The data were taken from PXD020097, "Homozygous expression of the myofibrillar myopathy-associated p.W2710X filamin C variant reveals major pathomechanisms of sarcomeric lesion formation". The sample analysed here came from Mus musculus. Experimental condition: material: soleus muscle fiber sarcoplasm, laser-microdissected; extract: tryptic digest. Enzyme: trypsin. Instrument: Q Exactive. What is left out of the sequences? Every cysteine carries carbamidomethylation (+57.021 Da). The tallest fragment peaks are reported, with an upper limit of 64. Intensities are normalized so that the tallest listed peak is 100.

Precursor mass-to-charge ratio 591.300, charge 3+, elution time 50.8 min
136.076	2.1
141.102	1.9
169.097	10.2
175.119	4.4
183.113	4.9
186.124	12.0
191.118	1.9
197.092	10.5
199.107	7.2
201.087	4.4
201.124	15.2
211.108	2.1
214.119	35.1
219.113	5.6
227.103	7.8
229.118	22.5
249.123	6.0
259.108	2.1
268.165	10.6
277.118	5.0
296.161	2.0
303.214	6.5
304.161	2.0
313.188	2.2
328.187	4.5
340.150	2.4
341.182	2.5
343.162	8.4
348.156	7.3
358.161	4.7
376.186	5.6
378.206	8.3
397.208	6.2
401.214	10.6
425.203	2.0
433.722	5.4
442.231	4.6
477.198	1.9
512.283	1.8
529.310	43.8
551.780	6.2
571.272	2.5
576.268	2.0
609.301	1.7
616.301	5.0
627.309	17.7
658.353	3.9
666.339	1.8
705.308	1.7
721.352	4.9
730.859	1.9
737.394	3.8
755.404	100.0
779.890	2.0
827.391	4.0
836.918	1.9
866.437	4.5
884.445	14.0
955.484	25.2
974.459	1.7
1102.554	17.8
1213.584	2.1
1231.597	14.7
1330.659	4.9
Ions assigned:
  303.214 y2
  529.310 y4
  658.353 y5
  755.404 y6
  378.206 y6(2+)
  884.445 y7
  955.484 y8
  1102.554 y9
  551.780 y9(2+)
  1231.597 y10
  616.301 y10(2+)
  1330.659 y11
  779.890 y13(2+)
  836.918 y14(2+)
  214.119 b2
  313.188 b3
  442.231 b4
  512.283 y4-NH3
  737.394 y6-H2O
  866.437 y7-H2O
  433.722 y7-H2O(2+)
  1213.584 y10-H2O
  721.352 y12-H2O(2+)
  197.092 b2-NH3
  296.161 b3-NH3
  425.203 b4-NH3
  186.124 a2
  191.118 int. FA-CO
  199.107 int. EP-CO
  201.087 int. AE
  201.124 int. VE-CO
  211.108 int. VE-H2O
  219.113 int. FA
  227.103 int. EP
  229.118 int. VE
  249.123 int. EF-CO
  259.108 int. EF-H2O
  277.118 int. EF
  328.187 int. VEV
  340.150 int. EVE-H2O
  343.162 int. NVE
  348.156 int. EFA
  358.161 int. EVE
  376.186 int. VEF
  477.198 int. EFAE
  609.301 int. PEPER
Likeliest peptide: VNVEVEFAEPEPERK
Match confidence: very strong, 99%
Chemical formula: C78H122N20O27
Intensity explained: 84%
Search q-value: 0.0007
Protein's organism: Mus musculus
Measured neutral mass: 1770.878 Da
Order taken from the database: P12-E13, R14-K15